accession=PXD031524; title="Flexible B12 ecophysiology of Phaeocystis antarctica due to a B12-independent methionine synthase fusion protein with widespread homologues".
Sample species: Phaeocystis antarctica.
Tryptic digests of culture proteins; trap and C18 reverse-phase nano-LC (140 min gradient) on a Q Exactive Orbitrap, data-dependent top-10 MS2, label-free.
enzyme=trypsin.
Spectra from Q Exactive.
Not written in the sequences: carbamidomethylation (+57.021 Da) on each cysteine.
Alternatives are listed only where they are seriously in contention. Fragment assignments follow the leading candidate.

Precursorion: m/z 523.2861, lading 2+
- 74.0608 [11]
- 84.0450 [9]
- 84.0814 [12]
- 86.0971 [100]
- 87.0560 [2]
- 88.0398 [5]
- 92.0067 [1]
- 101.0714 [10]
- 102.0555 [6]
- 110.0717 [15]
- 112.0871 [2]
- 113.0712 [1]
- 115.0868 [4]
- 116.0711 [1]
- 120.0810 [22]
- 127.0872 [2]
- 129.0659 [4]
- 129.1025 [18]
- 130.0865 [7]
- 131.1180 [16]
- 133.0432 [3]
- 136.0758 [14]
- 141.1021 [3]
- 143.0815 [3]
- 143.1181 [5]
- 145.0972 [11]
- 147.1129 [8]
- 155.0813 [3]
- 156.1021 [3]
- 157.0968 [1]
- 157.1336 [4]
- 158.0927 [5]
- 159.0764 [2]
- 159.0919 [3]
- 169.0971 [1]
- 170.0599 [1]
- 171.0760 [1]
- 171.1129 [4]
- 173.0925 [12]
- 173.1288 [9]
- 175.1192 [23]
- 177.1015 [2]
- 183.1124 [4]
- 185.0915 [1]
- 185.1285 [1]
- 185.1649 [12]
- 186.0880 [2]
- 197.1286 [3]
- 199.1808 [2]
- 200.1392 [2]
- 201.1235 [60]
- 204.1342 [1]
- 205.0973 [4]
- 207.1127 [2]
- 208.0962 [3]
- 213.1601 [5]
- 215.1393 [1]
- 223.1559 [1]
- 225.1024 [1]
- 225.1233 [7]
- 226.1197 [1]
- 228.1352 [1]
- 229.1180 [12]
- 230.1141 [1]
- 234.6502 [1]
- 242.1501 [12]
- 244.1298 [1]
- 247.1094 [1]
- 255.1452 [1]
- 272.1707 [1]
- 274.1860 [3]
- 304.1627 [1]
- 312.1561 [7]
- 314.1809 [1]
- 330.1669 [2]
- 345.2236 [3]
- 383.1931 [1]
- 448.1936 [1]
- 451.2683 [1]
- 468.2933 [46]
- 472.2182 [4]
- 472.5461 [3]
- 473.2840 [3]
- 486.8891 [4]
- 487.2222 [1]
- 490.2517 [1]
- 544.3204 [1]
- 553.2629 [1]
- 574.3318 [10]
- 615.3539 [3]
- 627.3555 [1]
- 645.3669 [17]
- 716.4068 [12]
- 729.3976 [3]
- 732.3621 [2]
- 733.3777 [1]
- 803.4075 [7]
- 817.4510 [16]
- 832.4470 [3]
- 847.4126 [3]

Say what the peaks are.
- 175.1192: y1
- 274.1860: y2
- 345.2236: y3
- 473.2840: y4
- 574.3318: y5
- 645.3669: y6
- 716.4068: y7
- 817.4510: y8
- 229.1180: b2
- 330.1669: b3
- 158.0927: y1-NH3
- 627.3555: y6-H2O
- 314.1809: y6-H2O^2
- 312.1561: b3-H2O
- 383.1931: b4-H2O
- 88.0398: a1
- 201.1235: a2
- 115.0868: internal AA-CO
- 143.0815: internal AA
- 143.1181: internal AV-CO
- 145.0972: internal TA-CO
- 155.0813: internal TA-H2O
- 171.1129: internal AV
- 173.0925: internal TA
- 197.1286: internal IT-H2O
- 215.1393: internal IT
- 226.1197: internal TAA-H2O
- 230.1141: internal TQ
- 244.1298: internal TAA
- 74.0608: Imm-T
- 84.0450: Imm-Q-NH3
- 86.0971: Imm-L/I
- 101.0714: Imm-Q
- 112.0871: Imm-R-NH3

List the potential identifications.
DITAATQAVR - near certain

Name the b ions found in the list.
b2 and b3.

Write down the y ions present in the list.
y1, y2, y3, y4, y5, y6, y7 and y8.

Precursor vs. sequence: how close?
m/z (calc) = 523.2855; error = +1.2 ppm.

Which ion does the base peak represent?
Peak at m/z 86.0971, assigned Imm-L/I: the immonium ion of leucine or isoleucine.